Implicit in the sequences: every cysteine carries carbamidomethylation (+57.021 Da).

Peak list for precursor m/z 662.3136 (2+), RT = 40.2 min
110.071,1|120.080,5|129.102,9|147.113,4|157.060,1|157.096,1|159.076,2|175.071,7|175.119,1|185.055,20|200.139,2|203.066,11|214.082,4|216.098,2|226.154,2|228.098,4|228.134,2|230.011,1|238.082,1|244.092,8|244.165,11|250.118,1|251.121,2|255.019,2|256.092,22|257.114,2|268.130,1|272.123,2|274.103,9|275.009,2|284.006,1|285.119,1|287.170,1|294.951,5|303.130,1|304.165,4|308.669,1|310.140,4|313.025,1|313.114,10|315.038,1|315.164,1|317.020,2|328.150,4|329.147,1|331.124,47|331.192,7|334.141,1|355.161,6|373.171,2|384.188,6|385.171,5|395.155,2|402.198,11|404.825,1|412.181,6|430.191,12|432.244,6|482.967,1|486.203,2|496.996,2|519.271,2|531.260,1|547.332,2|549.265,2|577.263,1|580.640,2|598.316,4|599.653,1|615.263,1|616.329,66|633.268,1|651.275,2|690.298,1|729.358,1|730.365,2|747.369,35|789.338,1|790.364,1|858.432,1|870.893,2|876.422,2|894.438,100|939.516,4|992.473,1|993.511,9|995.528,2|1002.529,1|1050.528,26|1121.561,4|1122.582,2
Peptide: DSAGVFMPSTSPK
Match confidence: confident, 99%
Modifications: none | Calculated monoisotopic mass: 1322.6177 Da | Mass error: -3.8 ppm | Explained intensity: 81% | Cleavages seen: 11 of 12 | Taxon: Homo sapiens
Ion assignments: y1 147.113, y2 244.165, y3 331.192, y4 432.244, y5 519.271, y6 616.329, y6²⁺ 308.669, y7 747.369, y8 894.438, y9 993.511, y10 1050.528, y11 1121.561, b2 203.066, b3 274.103, b4 331.124, b5 430.191, b6 577.263, y1-H2O 129.102, y2-H2O 226.154, y6-H2O 598.316, y7-H2O 729.358, y8-H2O 876.422, b2-H2O 185.055, b3-H2O 256.092, b4-H2O 313.114, b5-H2O 412.181, b7-H2O 690.298, a2 175.071, a4 303.130, a5 402.198, a6 549.265, int GV 157.096, int SA 159.076, int SAG 216.098, int AGV 228.134, int GVF 304.165, int SAGV 315.164, int PSTS 373.171, immonium F 120.080

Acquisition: organism=Homo sapiens. Fragmentation was done with HCD.